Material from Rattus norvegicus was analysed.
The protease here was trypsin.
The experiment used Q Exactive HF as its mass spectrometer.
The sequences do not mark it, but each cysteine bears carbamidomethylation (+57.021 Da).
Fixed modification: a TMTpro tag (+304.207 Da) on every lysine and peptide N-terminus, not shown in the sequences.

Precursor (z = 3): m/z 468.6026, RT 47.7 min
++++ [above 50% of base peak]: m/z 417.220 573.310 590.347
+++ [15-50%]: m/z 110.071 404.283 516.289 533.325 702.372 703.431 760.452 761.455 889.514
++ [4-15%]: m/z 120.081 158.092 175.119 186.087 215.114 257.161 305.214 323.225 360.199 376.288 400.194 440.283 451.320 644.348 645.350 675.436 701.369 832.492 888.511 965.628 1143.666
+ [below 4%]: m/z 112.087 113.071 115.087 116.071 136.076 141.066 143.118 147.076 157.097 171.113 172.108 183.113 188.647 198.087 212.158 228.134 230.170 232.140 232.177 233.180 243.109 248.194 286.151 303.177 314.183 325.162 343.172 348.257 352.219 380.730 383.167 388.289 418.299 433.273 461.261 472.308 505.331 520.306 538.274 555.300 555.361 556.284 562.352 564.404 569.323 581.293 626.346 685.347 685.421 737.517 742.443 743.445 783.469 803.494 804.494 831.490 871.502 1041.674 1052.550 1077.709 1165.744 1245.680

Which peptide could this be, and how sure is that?
  VEGLGAGVGGAGR (99%)

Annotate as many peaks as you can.
112.09 (imm. R-NH3); 143.12 (GL-CO internal); 157.10 (GV internal); 158.09 (y1-NH3+); 171.11 (GL internal); 175.12 (y1+); 186.09 (GAG internal); 215.11 (y2-NH3+); 228.13 (GLG internal); 232.14 (y2+); 243.11 (GGAG internal); 286.15 (y3-NH3+); 303.18 (y3+); 305.21 (whole tag); 343.17 (y4-NH3+); 360.20 (y4+); 376.29 (a1+); 400.19 (y5-NH3+); 404.28 (b1+); 417.22 (y5+); 505.33 (a2+); 516.29 (y6+); 533.33 (b2+); 556.28 (y7-NH3+); 562.35 (a3+); 573.31 (y7+); 590.35 (b3+); 644.35 (y8+); 675.44 (a4+); 685.42 (b4-H2O+); 701.37 (y9+); 703.43 (b4+); 742.44 (b5-H2O+); 760.45 (b5+); 803.49 (a6+); 831.49 (b6+); 888.51 (b7+)

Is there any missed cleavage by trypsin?
Zero missed sites.

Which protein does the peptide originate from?
SH3 and multiple ankyrin repeat domains protein 3 (Shank3, Q9JLU4), residues 1597 to 1609 (other genes whose proteins hold it: 1).

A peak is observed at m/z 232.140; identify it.
m/z 232.140 = y2+; the last 2 residues (GR), charge 1+.

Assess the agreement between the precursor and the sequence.
Computed m/z 468.6024, giving +0.5 ppm error.